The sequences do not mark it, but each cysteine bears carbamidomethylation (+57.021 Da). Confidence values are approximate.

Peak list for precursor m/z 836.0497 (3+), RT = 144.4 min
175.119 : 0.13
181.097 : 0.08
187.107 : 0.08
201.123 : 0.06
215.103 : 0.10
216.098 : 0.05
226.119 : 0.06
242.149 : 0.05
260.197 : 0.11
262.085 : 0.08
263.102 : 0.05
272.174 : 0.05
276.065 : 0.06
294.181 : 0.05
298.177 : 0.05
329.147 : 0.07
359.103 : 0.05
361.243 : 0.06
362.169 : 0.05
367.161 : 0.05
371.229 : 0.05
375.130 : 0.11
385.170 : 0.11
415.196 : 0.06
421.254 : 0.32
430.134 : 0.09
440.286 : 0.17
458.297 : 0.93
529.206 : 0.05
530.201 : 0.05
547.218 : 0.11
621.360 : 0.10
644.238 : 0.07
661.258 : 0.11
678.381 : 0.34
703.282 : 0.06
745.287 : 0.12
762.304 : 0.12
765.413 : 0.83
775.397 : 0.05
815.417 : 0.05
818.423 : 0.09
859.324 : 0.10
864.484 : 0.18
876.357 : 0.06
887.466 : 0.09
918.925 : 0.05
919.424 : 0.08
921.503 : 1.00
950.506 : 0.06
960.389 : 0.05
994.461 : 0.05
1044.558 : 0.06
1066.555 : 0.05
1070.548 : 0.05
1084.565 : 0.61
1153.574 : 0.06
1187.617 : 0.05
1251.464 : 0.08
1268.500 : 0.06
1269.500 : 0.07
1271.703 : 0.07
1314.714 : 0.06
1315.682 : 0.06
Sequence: VDCTANTNTCNK(carb)YGVSGYPTLK - 99%
PTMs: carbamylation on K12; Elemental formula: C104H164N30O38S2; Calculated mass: 2505.1264 Da; Precursor mass error: +0.3 ppm; Explained intensity: 69%; Bonds covered: 16 of 21; Species: Homo sapiens; Neutral mass: 2505.127 Da
Interpreted peaks: 921.50 -> y9, 458.30 -> y4, 765.41 -> y7, 1084.57 -> y10, 678.38 -> y6, 864.48 -> y8, 440.29 -> y4-H2O, 762.30 -> b7, 745.29 -> b7-NH3, 375.13 -> b3, 547.22 -> b5, 661.26 -> b6, 260.20 -> y2, 215.10 -> b2, 621.36 -> y5, 859.32 -> b8-NH3, 262.09 -> internal CT, 187.11 -> a2, 1251.46 -> b11, 644.24 -> b6-NH3, 276.07 -> internal DC, 876.36 -> b8, 361.24 -> y3, 703.28 -> b12-NH3^2, 529.21 -> b5-H2O, 216.10 -> internal NT, 1066.56 -> y10-H2O, 362.17 -> internal YPT

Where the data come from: The sample analysed here came from Homo sapiens. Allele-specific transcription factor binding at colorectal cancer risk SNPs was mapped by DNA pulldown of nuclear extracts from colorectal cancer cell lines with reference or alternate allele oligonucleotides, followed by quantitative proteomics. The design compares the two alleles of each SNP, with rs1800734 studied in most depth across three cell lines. Sample conditions: strain: LoVo. Cleaved with trypsin. The spectra were recorded with HCD fragmentation.